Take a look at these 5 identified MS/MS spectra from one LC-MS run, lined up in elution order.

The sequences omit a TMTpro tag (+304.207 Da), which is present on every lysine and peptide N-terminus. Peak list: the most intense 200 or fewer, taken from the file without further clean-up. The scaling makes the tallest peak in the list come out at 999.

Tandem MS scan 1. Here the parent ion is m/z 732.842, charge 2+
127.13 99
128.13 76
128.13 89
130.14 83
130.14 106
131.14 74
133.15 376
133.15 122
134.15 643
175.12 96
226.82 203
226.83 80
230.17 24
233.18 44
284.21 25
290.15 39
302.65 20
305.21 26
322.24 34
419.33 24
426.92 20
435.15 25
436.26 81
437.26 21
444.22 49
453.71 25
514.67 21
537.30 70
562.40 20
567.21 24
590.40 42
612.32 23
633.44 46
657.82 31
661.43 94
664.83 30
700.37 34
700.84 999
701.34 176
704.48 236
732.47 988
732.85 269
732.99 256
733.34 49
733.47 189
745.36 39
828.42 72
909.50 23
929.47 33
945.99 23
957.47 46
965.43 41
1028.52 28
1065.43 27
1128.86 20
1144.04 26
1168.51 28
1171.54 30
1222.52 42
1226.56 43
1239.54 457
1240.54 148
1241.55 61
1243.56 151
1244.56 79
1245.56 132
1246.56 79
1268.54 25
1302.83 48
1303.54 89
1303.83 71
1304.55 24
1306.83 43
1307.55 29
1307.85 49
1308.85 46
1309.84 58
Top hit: MTYQEAM(+15.99)DR [very likely]
PTMs: oxidation on M7 | Explained intensity: 46% | Species: Bdellovibrio bacteriovorus
Fragment ions: p-CH4SO^2+ = 700.84, reporter ion = 134.15, reporter ion = 133.15, p^2+ = 732.85, p-CH4SO^2+ isotope = 701.34, reporter ion = 133.15, reporter ion = 130.14, reporter ion = 127.13, y1 = 175.12, reporter ion = 128.13, reporter ion = 130.14, b1 = 436.26, reporter ion = 128.13, reporter ion = 131.14, b4 = 828.42, b2 = 537.30, p^2+ isotope = 733.34, y4-CH4SO = 444.22, b5 = 957.47, y8-CH4SO = 965.43, y2 = 290.15, b3 = 700.37, a5 = 929.47, b6 = 1028.52, cleaved tag = 305.21, b1 isotope = 437.26

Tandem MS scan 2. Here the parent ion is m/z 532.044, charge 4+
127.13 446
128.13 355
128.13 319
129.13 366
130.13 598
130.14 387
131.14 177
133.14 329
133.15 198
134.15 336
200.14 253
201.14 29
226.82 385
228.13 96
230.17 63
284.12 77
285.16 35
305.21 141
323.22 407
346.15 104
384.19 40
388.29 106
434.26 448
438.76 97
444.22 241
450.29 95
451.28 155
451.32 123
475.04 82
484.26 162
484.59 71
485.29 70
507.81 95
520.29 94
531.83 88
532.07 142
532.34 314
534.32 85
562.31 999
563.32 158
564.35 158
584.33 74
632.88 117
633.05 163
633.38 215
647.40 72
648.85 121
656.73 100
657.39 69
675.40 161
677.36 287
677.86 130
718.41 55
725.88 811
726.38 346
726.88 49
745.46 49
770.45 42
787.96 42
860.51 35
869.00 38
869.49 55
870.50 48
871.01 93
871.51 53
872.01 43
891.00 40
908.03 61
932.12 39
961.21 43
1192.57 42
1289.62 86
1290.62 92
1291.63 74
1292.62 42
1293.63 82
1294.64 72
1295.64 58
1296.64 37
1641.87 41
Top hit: EQIPGEQYKPGDR [near certain]
PTMs: only the fixed ones | Explained intensity: 63% | Species: Bdellovibrio bacteriovorus
Fragment ions: b2 = 562.31, y10^2+ = 725.88, reporter ion = 130.13, b1 = 434.26, reporter ion = 127.13, reporter ion = 130.14, reporter ion = 129.13, reporter ion = 128.13, y10^2+ isotope = 726.38, reporter ion = 134.15, reporter ion = 133.14, reporter ion = 128.13, y9^2+ = 677.36, y4 = 444.22, reporter ion = 133.15, reporter ion = 131.14, y10^3+ = 484.26, b3 = 675.40, b2 isotope = 563.32, cleaved tag = 305.21, y9^2+ isotope = 677.86, y8^2+ = 648.85, y5^2+ = 438.76, y6^2+ = 520.29, a2 = 534.32, internal-PGE = 284.12, y7^2+ = 584.33, a3 = 647.40, y10^3+ isotope = 484.59, b3-H2O = 657.39, y10^2+ 2nd isotope = 726.88

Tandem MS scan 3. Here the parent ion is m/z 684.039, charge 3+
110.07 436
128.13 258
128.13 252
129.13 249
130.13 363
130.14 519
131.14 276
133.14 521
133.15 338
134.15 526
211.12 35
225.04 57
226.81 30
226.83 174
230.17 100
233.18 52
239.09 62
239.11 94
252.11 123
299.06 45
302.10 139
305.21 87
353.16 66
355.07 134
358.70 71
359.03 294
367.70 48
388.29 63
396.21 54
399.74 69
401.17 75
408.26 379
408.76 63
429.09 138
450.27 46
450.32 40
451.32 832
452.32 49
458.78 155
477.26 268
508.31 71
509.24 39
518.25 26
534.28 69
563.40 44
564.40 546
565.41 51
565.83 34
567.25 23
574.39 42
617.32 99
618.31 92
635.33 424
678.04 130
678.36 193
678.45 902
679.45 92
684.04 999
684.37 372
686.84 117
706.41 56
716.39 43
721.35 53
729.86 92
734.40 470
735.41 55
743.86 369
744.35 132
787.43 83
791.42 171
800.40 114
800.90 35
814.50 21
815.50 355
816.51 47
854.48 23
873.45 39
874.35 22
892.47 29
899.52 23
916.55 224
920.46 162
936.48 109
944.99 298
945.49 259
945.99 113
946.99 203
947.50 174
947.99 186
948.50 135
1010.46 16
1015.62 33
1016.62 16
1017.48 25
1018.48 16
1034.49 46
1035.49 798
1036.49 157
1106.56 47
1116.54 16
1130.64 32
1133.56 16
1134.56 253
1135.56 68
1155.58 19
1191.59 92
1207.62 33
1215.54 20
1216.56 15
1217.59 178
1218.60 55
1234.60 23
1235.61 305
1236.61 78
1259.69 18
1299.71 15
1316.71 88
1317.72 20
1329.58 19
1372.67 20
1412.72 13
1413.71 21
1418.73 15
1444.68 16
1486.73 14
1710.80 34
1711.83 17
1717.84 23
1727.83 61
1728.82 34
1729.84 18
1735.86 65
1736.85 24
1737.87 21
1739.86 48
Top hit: GDGTVGEDVTHNIK [near certain]
PTMs: only the fixed ones | Explained intensity: 79% | Species: Bdellovibrio bacteriovorus
Fragment ions: p^3+ = 684.04, y3 = 678.45, y1 = 451.32, b8 = 1035.49, y2 = 564.40, reporter ion = 134.15, reporter ion = 133.14, reporter ion = 130.14, b5 = 734.40, imm H = 110.07, b4 = 635.33, y4^2+ = 408.26, p^3+ isotope = 684.37, b12^2+ = 743.86, reporter ion = 130.13, y4 = 815.50, reporter ion = 133.15, b10 = 1235.61, reporter ion = 131.14, b2 = 477.26, reporter ion = 128.13, b9 = 1134.56, reporter ion = 128.13, reporter ion = 129.13, y5 = 916.55, p-NH3^3+ = 678.36, b10-H2O = 1217.59, b6 = 791.42, b7 = 920.46, b8 isotope = 1036.49, y5^2+ = 458.78, internal-GED = 302.10, b12^2+ isotope = 744.35, p-H2O^3+ = 678.04, internal-HN = 252.11, b11^2+ = 686.84, b13^2+ = 800.40, b4-H2O = 617.32, internal-TH = 239.11, y3 isotope = 679.45, y9 = 1316.71, cleaved tag = 305.21, y12^2+ = 787.43, b10 isotope = 1236.61, internal-VGED = 401.17, y6^2+ = 508.31, y4-NH3^2+ = 399.74, b3 = 534.28, b9 isotope = 1135.56, internal-THN = 353.16, y4^2+ isotope = 408.76, a5 = 706.41, b10-H2O isotope = 1218.60, b5 isotope = 735.41, y2 isotope = 565.41, y1 isotope = 452.32, a9 = 1106.56, y4 isotope = 816.51, y5-NH3^2+ = 450.27, b5-H2O = 716.39, internal-TH-CO = 211.12, b13^2+ isotope = 800.90, y7^2+ = 565.83, a10 = 1207.62, y6 = 1015.62, y7 = 1130.64, a7 = 892.47, b8-H2O = 1017.48, y5-NH3 = 899.52, y9 isotope = 1317.72, b11 = 1372.67, y8 = 1259.69, b9-H2O = 1116.54, y6 isotope = 1016.62, b8-H2O isotope = 1018.48

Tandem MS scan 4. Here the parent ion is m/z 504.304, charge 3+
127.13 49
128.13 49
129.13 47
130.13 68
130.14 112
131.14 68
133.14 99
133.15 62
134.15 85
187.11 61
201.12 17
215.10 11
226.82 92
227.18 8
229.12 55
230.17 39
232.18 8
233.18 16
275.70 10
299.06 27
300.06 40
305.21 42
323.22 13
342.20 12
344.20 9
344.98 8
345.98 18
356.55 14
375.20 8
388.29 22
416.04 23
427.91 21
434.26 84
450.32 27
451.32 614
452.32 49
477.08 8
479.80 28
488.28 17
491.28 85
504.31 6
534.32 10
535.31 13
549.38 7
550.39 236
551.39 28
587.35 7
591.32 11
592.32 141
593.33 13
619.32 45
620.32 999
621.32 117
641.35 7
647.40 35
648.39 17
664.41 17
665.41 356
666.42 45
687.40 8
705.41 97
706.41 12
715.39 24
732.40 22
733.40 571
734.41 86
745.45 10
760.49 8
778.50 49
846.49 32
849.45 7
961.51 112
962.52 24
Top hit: EGEIIDVK [near certain]
PTMs: only the fixed ones | Explained intensity: 89% | Species: Bdellovibrio bacteriovorus
Fragment ions: b3 = 620.32, y1 = 451.32, b4 = 733.40, y3 = 665.41, y2 = 550.39, a3 = 592.32, b3 isotope = 621.32, b6 = 961.51, reporter ion = 130.14, reporter ion = 133.14, a4 = 705.41, b4 isotope = 734.41, b2 = 491.28, reporter ion = 134.15, b1 = 434.26, reporter ion = 131.14, reporter ion = 130.13, reporter ion = 133.15, internal-DV-CO = 187.11, internal-ID = 229.12, y1 isotope = 452.32, y4 = 778.50, reporter ion = 128.13, reporter ion = 127.13, reporter ion = 129.13, y3 isotope = 666.42, cleaved tag = 305.21, y3-H2O = 647.40, b5 = 846.49, y2 isotope = 551.39, b4-H2O = 715.39, b6 isotope = 962.52, internal-ID-CO = 201.12, y3-NH3 = 648.39, a3 isotope = 593.33, internal-IID = 342.20, a4 isotope = 706.41, internal-DV = 215.10, y2^2+ = 275.70, internal-II = 227.18, y4-H2O = 760.49, p^3+ = 504.31

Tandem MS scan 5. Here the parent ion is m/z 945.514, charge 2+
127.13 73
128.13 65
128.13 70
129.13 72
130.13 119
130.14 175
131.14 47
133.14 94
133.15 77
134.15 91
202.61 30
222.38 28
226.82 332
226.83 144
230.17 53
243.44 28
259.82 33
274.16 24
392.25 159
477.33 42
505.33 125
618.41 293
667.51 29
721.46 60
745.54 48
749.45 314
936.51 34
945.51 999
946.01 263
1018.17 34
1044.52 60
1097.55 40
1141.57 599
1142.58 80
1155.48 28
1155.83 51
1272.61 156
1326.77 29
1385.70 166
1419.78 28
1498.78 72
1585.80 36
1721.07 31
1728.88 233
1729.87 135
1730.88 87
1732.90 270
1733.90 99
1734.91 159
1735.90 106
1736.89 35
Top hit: SILMPGGGTAFGPQPR [very likely]
PTMs: only the fixed ones | Explained intensity: 67% | Species: Bdellovibrio bacteriovorus
Fragment ions: p^2+ = 945.51, y12 = 1141.57, b4 = 749.45, b3 = 618.41, p^2+ isotope = 946.01, reporter ion = 130.14, y14 = 1385.70, b1 = 392.25, y13 = 1272.61, b2 = 505.33, reporter ion = 130.13, reporter ion = 133.14, reporter ion = 134.15, y12 isotope = 1142.58, reporter ion = 133.15, reporter ion = 127.13, reporter ion = 129.13, y15 = 1498.78, reporter ion = 128.13, reporter ion = 128.13, a4 = 721.46, y11 = 1044.52, reporter ion = 131.14, a2 = 477.33, p-H2O^2+ = 936.51

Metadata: The sample was taken from Bdellovibrio bacteriovorus HD100. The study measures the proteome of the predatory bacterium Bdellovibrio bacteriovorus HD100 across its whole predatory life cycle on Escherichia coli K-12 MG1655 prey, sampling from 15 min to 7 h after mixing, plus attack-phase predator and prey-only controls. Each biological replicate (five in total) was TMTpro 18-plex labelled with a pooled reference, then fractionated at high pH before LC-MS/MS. Recorded for this sample: strain: HD100 and K-12 MG1655; material: cell pellet; genotype: wild type; medium: Ca/HEPES buffer. The protein sample was treated with trypsin for digestion. The mass spectrometer used for acquisition was Orbitrap Fusion Lumos.